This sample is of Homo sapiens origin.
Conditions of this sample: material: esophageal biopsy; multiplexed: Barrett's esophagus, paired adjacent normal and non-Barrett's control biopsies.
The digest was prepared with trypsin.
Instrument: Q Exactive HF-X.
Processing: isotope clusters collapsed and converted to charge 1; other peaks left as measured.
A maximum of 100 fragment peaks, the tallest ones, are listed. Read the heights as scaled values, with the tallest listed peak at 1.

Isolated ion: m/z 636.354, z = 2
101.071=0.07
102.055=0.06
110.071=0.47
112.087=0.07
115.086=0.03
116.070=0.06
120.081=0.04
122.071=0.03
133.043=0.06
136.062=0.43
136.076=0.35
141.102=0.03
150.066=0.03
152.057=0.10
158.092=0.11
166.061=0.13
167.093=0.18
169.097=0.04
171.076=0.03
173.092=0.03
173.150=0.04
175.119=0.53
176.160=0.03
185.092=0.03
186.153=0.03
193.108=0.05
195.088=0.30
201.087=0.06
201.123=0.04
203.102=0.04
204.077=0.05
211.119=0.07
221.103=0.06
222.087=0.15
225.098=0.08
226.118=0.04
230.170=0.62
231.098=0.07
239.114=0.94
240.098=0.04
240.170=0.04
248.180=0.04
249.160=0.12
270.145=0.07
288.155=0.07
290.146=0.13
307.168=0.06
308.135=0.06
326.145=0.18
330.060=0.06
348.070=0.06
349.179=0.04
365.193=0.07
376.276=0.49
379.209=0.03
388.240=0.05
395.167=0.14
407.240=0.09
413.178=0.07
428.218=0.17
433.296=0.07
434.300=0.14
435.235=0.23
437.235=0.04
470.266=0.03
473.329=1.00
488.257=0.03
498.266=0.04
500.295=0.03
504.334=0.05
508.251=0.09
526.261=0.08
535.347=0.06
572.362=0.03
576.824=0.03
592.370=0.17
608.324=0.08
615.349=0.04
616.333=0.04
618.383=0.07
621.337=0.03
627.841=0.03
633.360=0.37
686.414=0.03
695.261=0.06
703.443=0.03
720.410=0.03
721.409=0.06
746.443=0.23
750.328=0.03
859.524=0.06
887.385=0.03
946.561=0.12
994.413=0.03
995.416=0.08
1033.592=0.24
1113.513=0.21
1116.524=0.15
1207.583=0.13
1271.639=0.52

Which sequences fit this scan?
THSSLLC[Carbamidomethyl]PK[TMT6plex] [0.99]

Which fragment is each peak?
110.071 -> imm H, 133.043 -> imm C(cam), 211.119 -> a(2), 221.103 -> b(2)-H2O, 230.170 -> whole tag, 239.114 -> b(2), 270.145 -> internal-SSL-H2O, 288.155 -> internal-SSL, 308.135 -> b(3)-H2O, 326.145 -> b(3), 376.276 -> y(1), 395.167 -> b(4)-H2O, 413.178 -> b(4), 473.329 -> y(2), 498.266 -> a(5), 508.251 -> b(5)-H2O, 526.261 -> b(5), 576.824 -> y(8)-H2O^2+, 615.349 -> y(3)-H2O, 616.333 -> y(3)-NH3, 621.337 -> b(6)-H2O, 627.841 -> parent-NH3^2+, 633.360 -> y(3), 746.443 -> y(4), 859.524 -> y(5), 946.561 -> y(6), 1033.592 -> y(7)

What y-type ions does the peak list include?
y1, y2, y3, y4, y5, y6 and y7.

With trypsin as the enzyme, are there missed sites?
No missed cleavages.

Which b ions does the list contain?
b2, b3, b4 and b5.

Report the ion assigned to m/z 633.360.
What appears at m/z 633.360 is y(3), namely the last 3 residues (CPK), charge 1+.